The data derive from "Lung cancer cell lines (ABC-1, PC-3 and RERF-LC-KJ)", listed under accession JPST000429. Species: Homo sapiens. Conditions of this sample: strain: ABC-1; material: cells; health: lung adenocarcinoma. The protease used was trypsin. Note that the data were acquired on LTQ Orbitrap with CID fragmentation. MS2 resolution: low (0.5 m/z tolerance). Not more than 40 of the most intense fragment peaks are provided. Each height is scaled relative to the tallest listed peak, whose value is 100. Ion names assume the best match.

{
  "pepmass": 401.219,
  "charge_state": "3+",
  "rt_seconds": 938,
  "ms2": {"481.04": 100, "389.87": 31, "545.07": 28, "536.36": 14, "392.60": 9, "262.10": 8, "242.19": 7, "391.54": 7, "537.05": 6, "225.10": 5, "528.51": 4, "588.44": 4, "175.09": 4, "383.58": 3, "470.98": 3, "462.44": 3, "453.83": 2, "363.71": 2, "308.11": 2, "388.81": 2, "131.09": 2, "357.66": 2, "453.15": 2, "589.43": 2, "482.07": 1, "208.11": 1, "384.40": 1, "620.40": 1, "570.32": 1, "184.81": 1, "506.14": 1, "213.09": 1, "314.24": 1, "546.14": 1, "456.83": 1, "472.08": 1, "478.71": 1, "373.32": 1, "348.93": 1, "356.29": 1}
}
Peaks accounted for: 262.10 y2 +DK, 389.87 y3 +Q, 537.05 y9(2+), 470.98 b8(2+)
Rank 1: EELEVLVQDK (35%); something unlisted (65%)
Observed mass: 1200.635 Da